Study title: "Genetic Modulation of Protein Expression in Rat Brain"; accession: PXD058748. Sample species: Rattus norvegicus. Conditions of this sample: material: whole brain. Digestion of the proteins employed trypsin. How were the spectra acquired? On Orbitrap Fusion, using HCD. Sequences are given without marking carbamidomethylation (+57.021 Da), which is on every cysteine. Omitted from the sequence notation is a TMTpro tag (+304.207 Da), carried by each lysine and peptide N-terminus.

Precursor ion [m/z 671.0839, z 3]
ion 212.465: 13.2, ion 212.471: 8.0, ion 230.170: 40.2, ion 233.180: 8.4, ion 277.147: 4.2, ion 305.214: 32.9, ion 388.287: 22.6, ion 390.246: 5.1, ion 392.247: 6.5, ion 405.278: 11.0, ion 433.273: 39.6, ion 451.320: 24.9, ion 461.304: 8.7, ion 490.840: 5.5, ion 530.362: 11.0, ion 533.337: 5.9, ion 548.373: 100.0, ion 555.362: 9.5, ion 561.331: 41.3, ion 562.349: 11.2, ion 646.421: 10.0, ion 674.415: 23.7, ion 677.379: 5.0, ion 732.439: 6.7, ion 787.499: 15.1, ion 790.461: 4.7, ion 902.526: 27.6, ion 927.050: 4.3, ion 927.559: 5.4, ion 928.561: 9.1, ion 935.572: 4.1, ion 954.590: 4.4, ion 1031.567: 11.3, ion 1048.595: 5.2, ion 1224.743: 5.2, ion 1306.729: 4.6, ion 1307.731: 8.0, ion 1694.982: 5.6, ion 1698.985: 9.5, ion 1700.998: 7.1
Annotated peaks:
  451.320 y1 +K
  548.373 y2 +P
  490.840 y3^2 +K
  555.362 y4^2 +E
  1224.743 y5 +D
  433.273 b1 +Q
  561.331 b2 +Q
  674.415 b3 +I
  787.499 b4 +L
  902.526 b5 +D
  1031.567 b6 +E
  732.439 b7^2 +K
  530.362 y2-18
  405.278 a1
  533.337 a2
  646.421 a3
  562.349 internal EK
  677.379 internal DEK
  790.461 internal LDEK
  305.214 whole tag
Peptide candidates: {"QQILDEKPK": "99%"}
Modified residues: only the fixed ones | Chemical formula: C72[13C]21H158N16[15N]6O25 | Mass error: +0.2 ppm | Intensity explained: 69% | Backbone bonds with an ion: 8 of 8 | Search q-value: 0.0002 | Taxon: Rattus norvegicus | Precursor neutral mass: 2010.230 Da